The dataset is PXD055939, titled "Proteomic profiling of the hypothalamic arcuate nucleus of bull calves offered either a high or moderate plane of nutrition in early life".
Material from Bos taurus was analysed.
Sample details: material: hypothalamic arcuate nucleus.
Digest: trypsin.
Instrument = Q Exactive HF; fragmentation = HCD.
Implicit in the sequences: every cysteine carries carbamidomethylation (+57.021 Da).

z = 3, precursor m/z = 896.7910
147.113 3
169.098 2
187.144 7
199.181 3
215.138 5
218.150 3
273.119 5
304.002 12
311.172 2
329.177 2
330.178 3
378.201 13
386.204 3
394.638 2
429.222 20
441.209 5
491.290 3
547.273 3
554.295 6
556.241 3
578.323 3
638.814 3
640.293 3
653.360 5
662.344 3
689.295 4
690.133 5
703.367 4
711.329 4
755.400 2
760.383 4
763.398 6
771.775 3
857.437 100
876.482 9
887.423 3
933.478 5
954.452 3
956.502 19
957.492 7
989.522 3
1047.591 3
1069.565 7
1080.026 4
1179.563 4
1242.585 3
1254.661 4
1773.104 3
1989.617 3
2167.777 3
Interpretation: TIYISGQLGMDPASGQLVPGGVAEEAK
Probability correct: 99%
Chemical formula: C117H190N30O40S
Calculated monoisotopic mass: 2687.3476 Da
Taxon: Bos taurus
Measured neutral mass: 2687.351 Da
Order not fixed by the main ion series: T1-I2, G6-Q7, G9-D11, P12-S14, G15-L17, G21-V22, A23-E25
Matched peaks: 147.113: y1 | 169.098: int. PA | 187.144: a2 | 215.138: b2 | 218.150: y2 | 273.119: int. SGQ | 311.172: int. VPGG | 329.177: y3-18 | 378.201: b3 | 386.204: int. ISGQ | 429.222: y9^2+ | 441.209: int. PASGQ | 491.290: b4 | 547.273: y5 | 554.295: int. PASGQL | 578.323: b5 | 662.344: y14-18^2+ | 703.367: y7 | 755.400: y16^2+ | 760.383: y8 | 763.398: b7 | 857.437: y9 | 876.482: b8 | 956.502: y10 | 1179.563: b11 | 1254.661: y13